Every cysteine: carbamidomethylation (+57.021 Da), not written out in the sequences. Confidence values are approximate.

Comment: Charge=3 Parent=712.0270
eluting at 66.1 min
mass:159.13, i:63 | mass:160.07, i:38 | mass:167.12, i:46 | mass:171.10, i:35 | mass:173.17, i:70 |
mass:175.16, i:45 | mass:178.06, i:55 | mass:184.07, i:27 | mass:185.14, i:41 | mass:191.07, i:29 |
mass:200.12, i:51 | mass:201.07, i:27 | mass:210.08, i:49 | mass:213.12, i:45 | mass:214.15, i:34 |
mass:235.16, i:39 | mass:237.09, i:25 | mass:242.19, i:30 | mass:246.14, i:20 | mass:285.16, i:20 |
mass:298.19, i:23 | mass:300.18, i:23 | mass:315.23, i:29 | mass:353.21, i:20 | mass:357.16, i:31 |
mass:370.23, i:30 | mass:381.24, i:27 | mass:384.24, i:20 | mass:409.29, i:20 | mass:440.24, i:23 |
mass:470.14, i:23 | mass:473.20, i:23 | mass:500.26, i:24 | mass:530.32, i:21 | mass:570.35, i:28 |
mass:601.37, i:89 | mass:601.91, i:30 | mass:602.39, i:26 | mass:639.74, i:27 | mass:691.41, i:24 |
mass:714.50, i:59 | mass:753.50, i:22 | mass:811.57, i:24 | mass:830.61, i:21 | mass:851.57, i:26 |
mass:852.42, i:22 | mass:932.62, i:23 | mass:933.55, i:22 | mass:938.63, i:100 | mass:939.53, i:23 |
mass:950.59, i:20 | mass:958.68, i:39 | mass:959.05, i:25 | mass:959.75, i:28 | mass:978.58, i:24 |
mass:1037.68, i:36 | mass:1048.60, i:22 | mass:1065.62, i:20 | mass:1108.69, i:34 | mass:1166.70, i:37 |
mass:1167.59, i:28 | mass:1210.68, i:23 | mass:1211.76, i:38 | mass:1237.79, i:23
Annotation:
| m/z | ion |
|---|---|
| 175.16 | y1 |
| 473.20 | y5 |
| 601.37 | y6 |
| 714.50 | y7 |
| 851.57 | y8 |
| 938.63 | y9 |
| 1037.68 | y10 |
| 1108.69 | y11 |
| 1237.79 | y12 |
| 958.68 | y19(2+) |
| 639.74 | y19(3+) |
| 298.19 | b3-H2O |
| 939.53 | y9 M+1 |
Possible sequences:
- FAPPDVQAAEAVSHIQSGGPR | near certain
Mods: none
Precursor error: -0.5 ppm
Explained intensity: 26%
Bonds covered: 10 of 20
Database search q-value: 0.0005
Observed mass: 2133.059 Da

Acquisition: Proteins were digested with trypsin. The method of fragmentation was HCD. Expect fragment mass errors of up to 0.5 m/z.